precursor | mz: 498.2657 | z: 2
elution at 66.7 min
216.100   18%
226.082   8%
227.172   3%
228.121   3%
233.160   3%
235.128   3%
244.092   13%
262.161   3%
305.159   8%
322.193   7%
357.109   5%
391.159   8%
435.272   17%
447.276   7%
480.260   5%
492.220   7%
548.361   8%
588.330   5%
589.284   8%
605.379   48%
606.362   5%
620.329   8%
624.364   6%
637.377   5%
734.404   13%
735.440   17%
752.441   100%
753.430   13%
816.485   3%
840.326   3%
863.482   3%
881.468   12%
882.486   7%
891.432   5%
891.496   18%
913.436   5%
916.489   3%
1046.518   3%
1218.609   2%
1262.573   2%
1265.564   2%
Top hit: NEFGILFR
Estimated confidence: high
PTMs: none
Molecular formula: C47H70N12O12
Precursor mass error: -6.8 ppm
Measured neutral mass: 994.517 Da
Order not shown by the fragments: N1-E2, F7-R8
Assignments: {"216.100": "a2", "226.082": "b2-H2O", "244.092": "b2", "305.159": "y2-NH3", "322.193": "y2", "391.159": "b3", "435.272": "y3", "548.361": "y4", "605.379": "y5", "752.441": "y6", "863.482": "y7-H2O"}

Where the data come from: The biological source of the sample is Oncorhynchus mykiss. Rainbow trout were bath-exposed to Yersinia ruckeri biotype 1 (CSF007-82) or biotype 2 (A7959-11), or mock-exposed to sterile broth, and the posterior intestinal mucosa was sampled to profile proteome changes. Pools of three fish form three biological replicates per group; these runs are the information-dependent acquisition runs at 3 days post exposure. Proteolysis: trypsin. Note that the instrument was TripleTOF 5600.